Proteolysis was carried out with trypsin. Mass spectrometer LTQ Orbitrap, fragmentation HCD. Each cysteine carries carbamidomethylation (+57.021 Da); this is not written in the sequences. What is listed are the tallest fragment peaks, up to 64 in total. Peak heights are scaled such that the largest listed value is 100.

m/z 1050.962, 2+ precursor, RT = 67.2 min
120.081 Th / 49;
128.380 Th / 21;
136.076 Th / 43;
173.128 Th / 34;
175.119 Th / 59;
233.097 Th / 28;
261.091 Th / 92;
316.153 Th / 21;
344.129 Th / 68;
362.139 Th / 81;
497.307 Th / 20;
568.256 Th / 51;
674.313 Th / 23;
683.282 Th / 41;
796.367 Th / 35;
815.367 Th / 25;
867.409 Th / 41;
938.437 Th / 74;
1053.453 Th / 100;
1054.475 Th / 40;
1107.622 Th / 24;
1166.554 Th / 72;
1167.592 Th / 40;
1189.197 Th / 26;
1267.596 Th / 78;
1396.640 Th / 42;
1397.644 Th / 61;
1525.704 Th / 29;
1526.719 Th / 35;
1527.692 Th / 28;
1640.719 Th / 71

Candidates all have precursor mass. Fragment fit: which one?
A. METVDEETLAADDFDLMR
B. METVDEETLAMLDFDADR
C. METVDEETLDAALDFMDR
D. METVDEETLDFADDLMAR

The answer is C. Matches among the b and y ions: 10 for A, 9 for B, 13 for C and 10 for D.

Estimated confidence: confident, 99%
Peak annotations:
120.081: immonium F
175.119: y1
233.097: a2
261.091: b2
316.153: int. TVD
344.129: b3-18
362.139: b3
568.256: y4
683.282: y5
796.367: y6
867.409: y7
938.437: y8
1166.554: y10
1267.596: y11
1396.640: y12
1397.644: y12 isotope
1525.704: y13
1526.719: y13 isotope
1640.719: y14